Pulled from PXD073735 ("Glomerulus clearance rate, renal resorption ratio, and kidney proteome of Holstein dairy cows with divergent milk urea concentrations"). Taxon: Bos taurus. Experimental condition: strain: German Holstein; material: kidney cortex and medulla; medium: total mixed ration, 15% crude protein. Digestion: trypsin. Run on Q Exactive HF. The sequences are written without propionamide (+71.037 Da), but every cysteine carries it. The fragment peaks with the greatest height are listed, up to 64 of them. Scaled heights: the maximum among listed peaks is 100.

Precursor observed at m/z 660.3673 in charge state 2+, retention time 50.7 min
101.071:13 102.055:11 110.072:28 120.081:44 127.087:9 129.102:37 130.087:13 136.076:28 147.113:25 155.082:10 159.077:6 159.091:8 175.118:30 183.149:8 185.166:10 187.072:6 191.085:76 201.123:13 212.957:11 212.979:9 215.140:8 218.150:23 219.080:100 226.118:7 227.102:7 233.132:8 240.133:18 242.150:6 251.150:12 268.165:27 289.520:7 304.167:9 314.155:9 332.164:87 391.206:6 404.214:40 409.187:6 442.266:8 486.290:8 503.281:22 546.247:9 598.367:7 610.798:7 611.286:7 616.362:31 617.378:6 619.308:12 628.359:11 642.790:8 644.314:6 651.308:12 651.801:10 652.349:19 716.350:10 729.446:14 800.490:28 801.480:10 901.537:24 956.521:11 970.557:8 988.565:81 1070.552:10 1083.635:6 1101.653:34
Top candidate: M(ox)ALSTAILVGEAK (99%)
Mods: oxidation on M1; Formula: C57H102N14O19S; Monoisotopic mass: 1318.7166 Da; Mass error: +2.6 ppm; Bond coverage: 10 of 12; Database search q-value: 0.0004; Observed mass: 1318.720 Da; Residues the ladder does not order: M1-A2, G10-E11
Fragment matches:
- immonium E, 102.055
- y1-H2O, 129.102
- y1-NH3, 130.087
- y1, 147.113
- b2-CH4SO, 155.082
- internal GE-CO, 159.077
- internal GE, 187.072
- a2, 191.085
- y2-NH3, 201.123
- y2, 218.150
- b2, 219.080
- b3-CH4SO, 268.165
- a3, 304.167
- b3-H2O, 314.155
- b3, 332.164
- y4, 404.214
- y9-H2O++, 442.266
- y5, 503.281
- y6, 616.362
- y7, 729.446
- y8, 800.490
- y9, 901.537
- y10-H2O, 970.557
- y10, 988.565
- y11-H2O, 1083.635
- y11, 1101.653